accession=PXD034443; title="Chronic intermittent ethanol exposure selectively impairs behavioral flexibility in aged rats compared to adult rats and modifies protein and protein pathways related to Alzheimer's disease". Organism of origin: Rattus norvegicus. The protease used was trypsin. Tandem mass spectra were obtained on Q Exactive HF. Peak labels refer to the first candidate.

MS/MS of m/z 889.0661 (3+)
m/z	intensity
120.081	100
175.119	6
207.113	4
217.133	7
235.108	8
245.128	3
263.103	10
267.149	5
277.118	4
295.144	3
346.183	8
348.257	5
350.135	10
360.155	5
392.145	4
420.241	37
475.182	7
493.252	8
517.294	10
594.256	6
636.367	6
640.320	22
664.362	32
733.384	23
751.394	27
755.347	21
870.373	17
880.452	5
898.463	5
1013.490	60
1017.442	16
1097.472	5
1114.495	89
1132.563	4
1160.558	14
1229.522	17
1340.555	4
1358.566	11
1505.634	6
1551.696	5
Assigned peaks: Imm-F (120.081), y1 (175.119), internal FS-CO (207.113), internal PF-CO (217.133), internal FS (235.108), internal PF (245.128), internal FD (263.103), internal FF-CO (267.149), internal FE (277.118), internal FF (295.144), y3 (346.183), internal SFD (350.135), internal DPF (360.155), internal FED (392.145), b1 (420.241), internal DPFD (475.182), y4 (493.252), b2 (517.294), internal PFSFD (594.256), a3 (636.367), y5 (640.320), b3 (664.362), b4-H2O (733.384), b4 (751.394), y6 (755.347), y7 (870.373), b5-H2O (880.452), b5 (898.463), b6 (1013.490), y8 (1017.442), y9-NH3 (1097.472), y9 (1114.495), a7 (1132.563), b7 (1160.558), y10 (1229.522), y11-H2O (1340.555), y11 (1358.566), y12 (1505.634), b10 (1551.696)
Possible peptides:
1. [TMTpro]-DPFSFDFFEDPFDDFFGNR (high)
Calculated monoisotopic mass: 2664.1770 Da
Error: -0.2 ppm
Share of listed intensity explained: 99%
Bonds covered: 17 of 18
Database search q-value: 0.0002
Neutral mass: 2664.176 Da
Order not shown by the fragments: G17-N18